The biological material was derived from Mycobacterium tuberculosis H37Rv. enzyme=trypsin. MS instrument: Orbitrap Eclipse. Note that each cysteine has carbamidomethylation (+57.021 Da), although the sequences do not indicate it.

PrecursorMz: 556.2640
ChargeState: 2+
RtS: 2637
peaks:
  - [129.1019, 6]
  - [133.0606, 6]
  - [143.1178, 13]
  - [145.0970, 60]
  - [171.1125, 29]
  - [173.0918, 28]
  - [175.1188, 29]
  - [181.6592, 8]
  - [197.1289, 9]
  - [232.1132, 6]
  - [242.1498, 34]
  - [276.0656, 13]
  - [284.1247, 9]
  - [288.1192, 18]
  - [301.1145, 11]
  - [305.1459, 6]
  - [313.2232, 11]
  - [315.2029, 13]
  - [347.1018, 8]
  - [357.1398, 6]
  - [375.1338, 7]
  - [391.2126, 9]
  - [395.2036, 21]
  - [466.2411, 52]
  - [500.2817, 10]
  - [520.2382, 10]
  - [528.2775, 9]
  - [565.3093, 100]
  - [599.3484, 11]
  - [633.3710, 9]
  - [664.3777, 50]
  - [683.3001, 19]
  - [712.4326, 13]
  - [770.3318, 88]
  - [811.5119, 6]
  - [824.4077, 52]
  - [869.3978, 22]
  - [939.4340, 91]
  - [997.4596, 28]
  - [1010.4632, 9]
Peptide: TADCVVAGYR, probability 99%
Mods: only the fixed ones
Monoisotopic mass: 1110.5128 Da
Share of listed intensity explained: 62%
Protein: DNA ligase C (ligC, L0TDE1)
Location: 205-214
Order not shown by the fragments: G8-Y9
Fragment ions: 143.1178: internal-VA-CO, 145.0970: a2, 171.1125: internal-VA, 173.0918: b2, 175.1188: y1, 276.0656: internal-DC, 288.1192: b3, 347.1018: internal-ADC, 375.1338: internal-DCV, 395.2036: y3, 466.2411: y4, 565.3093: y5, 664.3777: y6, 824.4077: y7, 939.4340: y8, 1010.4632: y9